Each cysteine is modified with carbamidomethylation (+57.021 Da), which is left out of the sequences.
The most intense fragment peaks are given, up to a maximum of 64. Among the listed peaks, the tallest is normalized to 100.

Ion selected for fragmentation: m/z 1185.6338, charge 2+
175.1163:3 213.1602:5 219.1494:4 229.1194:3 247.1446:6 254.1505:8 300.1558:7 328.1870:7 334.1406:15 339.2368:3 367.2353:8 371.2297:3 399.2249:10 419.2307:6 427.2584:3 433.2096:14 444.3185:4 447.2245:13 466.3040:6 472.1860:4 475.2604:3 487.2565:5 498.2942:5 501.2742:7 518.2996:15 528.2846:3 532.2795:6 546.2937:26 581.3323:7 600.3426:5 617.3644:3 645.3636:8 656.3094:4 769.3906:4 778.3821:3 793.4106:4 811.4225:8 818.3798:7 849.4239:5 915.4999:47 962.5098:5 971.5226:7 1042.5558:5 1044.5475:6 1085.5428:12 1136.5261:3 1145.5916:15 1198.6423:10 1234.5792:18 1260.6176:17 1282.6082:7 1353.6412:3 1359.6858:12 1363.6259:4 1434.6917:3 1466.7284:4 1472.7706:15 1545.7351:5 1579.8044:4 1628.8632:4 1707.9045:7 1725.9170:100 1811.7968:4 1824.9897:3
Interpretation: VFADLVPGVLVDTEPGAMDALLK
Conf.: 99%
Lower-ranked matches: n/a
Modifications: none; Error: -0.9 ppm; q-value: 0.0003; Species: Streptomyces rimosus; Order taken from the database: V1-F2, A3-D4, G8-V9, P15-D19, A20-K23
Assigned peaks: 1725.9170 y17, 915.4999 y9, 546.2937 b5, 1260.6176 y12, 1472.7706 y14, 334.1406 internal FAD, 1145.5916 y11, 518.2996 a5, 433.2096 b4, 447.2245 internal FADL, 1359.6858 y13, 399.2249 internal ADLV, 367.2353 internal LVPG, 254.1505 internal VPG, 645.3636 b6, 581.3323 internal PGVLVD, 1707.9045 y17-H2O, 328.1870 internal DLV, 300.1558 internal ADL, 466.3040 internal PGVLV, 1044.5475 y10, 247.1446 b2, 213.1602 internal LV, 444.3185 y4, 1628.8632 y16, 472.1860 internal PGAMD, 219.1494 a2, 617.3644 a6, 1824.9897 y18, 229.1194 internal DL, 528.2846 b5-H2O, 427.2584 internal VLVD

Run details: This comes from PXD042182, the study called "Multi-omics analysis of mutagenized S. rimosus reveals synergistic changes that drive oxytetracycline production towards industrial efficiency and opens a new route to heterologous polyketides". The biological source of the sample is Streptomyces rimosus subsp. rimosus. Sample details: material: cells. Proteins were cut into peptides with trypsin. Data acquired on Q Exactive HF. The software merged each recognised isotope cluster into one peak at charge 1.